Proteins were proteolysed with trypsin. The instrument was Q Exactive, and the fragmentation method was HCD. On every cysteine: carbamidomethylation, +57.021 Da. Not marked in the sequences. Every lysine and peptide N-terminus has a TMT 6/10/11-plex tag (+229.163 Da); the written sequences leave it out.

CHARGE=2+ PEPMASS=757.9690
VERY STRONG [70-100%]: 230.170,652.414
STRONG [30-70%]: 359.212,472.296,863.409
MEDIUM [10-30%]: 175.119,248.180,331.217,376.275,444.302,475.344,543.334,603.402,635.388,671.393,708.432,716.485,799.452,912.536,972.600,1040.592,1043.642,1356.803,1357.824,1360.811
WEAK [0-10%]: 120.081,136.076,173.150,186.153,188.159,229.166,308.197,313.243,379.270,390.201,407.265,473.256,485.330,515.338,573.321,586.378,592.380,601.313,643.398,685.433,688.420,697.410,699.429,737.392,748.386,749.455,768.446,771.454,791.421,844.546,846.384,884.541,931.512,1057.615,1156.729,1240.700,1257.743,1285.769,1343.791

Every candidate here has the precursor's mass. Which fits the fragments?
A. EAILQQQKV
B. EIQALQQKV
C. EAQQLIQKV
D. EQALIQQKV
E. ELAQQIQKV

E = ELAQQIQKV. Matching b and y ions: 9 for A, 11 for B, 9 for C, 9 for D and 15 for E.

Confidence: confident
Matched peaks:
230.170 → whole tag
359.212 → b1
472.296 → b2
671.393 → b4
799.452 → b5
331.217 → a1
543.334 → b3
475.344 → y2
603.402 → y3
912.536 → b6
716.485 → y4
444.302 → a2
972.600 → y6
1043.642 → y7
1040.592 → b7
699.429 → b8^2+
844.546 → y5
749.455 → parent-17^2+
515.338 → a3
771.454 → a5
586.378 → y3-17
1156.729 → y8
643.398 → a4
884.541 → a6